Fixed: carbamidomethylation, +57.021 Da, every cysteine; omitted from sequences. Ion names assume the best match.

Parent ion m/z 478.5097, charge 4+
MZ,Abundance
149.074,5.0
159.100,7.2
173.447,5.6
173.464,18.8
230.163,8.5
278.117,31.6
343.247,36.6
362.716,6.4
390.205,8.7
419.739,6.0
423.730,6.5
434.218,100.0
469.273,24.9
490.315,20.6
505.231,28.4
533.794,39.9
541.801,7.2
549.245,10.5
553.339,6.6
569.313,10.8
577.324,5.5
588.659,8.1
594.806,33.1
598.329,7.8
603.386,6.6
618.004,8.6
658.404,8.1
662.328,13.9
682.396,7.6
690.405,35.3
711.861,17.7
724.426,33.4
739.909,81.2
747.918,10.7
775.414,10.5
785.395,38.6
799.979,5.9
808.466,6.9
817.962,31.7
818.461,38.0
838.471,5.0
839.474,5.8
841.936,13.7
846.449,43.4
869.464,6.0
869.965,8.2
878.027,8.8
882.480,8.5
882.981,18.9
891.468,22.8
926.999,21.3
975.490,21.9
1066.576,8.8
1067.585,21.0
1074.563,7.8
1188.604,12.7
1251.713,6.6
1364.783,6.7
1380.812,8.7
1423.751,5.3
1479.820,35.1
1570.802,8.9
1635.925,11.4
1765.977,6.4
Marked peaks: {"149.074": "c1", "230.163": "z2", "278.117": "c2", "343.247": "z3", "362.716": "z6++", "419.739": "z7++", "423.730": "c7++", "434.218": "c3", "469.273": "z8++", "490.315": "z4", "533.794": "z9++", "549.245": "c4", "569.313": "z10++", "588.659": "z15+++", "594.806": "c10++", "603.386": "y5", "662.328": "c5", "682.396": "z12++", "711.861": "c12++", "724.426": "z6", "739.909": "z13++", "775.414": "c6", "785.395": "c13++", "817.962": "z14++", "818.461": "z14++ M+1", "838.471": "z7", "839.474": "z7+H", "841.936": "c14++", "846.449": "c7", "882.480": "z15++", "891.468": "c15++", "975.490": "c8", "1066.576": "z9", "1067.585": "z9+H", "1074.563": "c9", "1188.604": "c10", "1251.713": "z11+H", "1479.820": "z13+H", "1635.925": "z14+H"}
Best hit: MERDILAEVNHPFIVK
Match probability: 99%
Precursor mass error: +0.7 ppm
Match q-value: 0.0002
Residues whose order the peaks leave open: H11-P12

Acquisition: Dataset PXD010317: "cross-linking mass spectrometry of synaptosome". This one is from Mus musculus. Sample details: run type: fraction series; strain: C57BL/6; material: hippocampus; extract: synaptosome fraction; treatment: DSSO cross-linking; fraction: SCX fraction 19. Digestion enzyme: trypsin. MS2 spectra: ETD, acquired on LTQ Orbitrap Elite.